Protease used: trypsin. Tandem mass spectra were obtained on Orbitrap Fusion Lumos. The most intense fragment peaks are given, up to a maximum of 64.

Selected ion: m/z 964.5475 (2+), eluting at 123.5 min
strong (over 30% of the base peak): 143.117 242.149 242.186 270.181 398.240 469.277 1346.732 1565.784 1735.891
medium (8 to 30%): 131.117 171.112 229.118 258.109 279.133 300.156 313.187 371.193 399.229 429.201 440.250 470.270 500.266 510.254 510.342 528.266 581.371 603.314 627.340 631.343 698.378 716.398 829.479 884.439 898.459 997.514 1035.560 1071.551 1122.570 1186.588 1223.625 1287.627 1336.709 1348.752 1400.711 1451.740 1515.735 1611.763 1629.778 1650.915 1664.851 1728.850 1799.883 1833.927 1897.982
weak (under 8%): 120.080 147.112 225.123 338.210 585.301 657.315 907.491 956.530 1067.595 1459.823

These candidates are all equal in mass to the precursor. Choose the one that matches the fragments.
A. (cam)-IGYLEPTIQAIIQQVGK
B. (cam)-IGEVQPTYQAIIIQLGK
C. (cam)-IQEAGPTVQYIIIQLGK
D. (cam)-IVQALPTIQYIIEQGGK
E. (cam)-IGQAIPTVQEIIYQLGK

Which one? D, (cam)-IVQALPTIQYIIEQGGK. Totals of matched b and y ions: 2 for A, 2 for B, 2 for C, 10 for D and 2 for E.

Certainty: strong
Peak labels: y1+ = 147.112; y6+ = 631.343; y8+ = 907.491; y9+ = 1035.560; y12+ = 1346.732; y13+ = 1459.823; b1+ = 171.112; b2+ = 270.181; b3+ = 398.240; b4+ = 469.277; b14-NH3+ = 1650.915; a1+ = 143.117; a2+ = 242.186; int. QAL = 313.187; int. IEQ = 371.193; int. PTIQ = 440.250; int. PTIQY = 603.314; int. PTIQYI = 716.398